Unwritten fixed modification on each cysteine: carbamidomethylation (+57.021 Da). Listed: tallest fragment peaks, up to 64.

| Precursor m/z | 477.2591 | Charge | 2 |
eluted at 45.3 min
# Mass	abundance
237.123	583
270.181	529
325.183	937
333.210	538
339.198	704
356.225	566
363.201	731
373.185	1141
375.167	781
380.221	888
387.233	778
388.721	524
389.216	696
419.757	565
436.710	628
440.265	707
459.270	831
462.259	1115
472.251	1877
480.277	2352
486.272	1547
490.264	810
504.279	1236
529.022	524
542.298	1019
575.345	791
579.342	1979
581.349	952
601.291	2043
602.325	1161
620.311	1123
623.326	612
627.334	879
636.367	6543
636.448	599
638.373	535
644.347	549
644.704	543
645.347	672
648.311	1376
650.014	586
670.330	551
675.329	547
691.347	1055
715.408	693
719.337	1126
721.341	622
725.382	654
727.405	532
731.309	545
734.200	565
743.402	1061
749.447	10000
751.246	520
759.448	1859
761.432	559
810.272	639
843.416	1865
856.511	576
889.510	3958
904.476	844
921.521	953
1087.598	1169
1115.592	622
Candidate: GM[Oxidation]LGVFSVK
Assignment confidence: 0.99
Next best: none
Modifications: oxidation on M2; Mass error: -1.6 ppm; Share of listed intensity explained: 32%; Cleavages seen: 5 of 8
Annotated peaks: [(749.447, "y7"), (636.367, "y6"), (480.277, "y4"), (579.342, "y5"), (743.402, "b8-CH4SO"), (375.167, "b4"), (333.210, "y3"), (270.181, "int LGV")]

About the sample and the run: Proteins were digested with trypsin. Instrument = timsTOF Pro.